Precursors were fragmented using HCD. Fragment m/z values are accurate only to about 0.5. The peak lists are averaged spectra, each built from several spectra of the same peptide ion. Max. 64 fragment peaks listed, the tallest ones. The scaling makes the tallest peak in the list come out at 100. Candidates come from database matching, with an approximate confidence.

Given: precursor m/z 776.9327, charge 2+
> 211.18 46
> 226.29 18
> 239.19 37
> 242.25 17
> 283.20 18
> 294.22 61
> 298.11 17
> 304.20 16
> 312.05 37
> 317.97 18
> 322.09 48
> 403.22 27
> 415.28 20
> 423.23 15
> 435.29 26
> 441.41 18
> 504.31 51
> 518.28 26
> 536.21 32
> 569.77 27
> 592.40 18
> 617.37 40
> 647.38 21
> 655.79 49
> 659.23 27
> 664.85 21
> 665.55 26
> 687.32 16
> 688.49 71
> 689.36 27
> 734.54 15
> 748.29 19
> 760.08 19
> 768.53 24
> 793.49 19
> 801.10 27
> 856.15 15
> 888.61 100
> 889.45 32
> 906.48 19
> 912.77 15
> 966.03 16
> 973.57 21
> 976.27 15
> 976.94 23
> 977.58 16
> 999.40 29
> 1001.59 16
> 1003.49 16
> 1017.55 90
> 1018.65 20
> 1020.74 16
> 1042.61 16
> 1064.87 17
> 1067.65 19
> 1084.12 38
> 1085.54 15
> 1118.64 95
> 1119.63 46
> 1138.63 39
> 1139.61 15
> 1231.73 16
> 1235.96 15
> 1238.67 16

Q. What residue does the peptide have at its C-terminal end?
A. Residue: arginine (R).

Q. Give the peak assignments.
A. 403.22 y3 +IDR; 504.31 y4 +T; 617.37 y5 +L; 688.49 y6 +A; 888.61 y8 +SL; 1017.55 y9 +E; 1118.64 y10 +T; 1231.73 y11 +L; 664.85 y12 2+ +P; 322.09 b3 +E[-18.0106]LP; 435.29 b4 +L; 536.21 b5 +T; 665.55 b6 +E; 304.20 b3-H2O; 518.28 b5-H2O; 647.38 b6-H2O; 734.54 b7-H2O; 294.22 a3; 689.36 y6 iso1; 889.45 y8 iso1; 1018.65 y9 iso1; 1119.63 y10 iso1

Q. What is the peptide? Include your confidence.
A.
1. E[-18.0106]LPLTESLALTIDR | confident

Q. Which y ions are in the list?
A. y3, y4, y5, y6, y8, y9, y10, y11 and y12.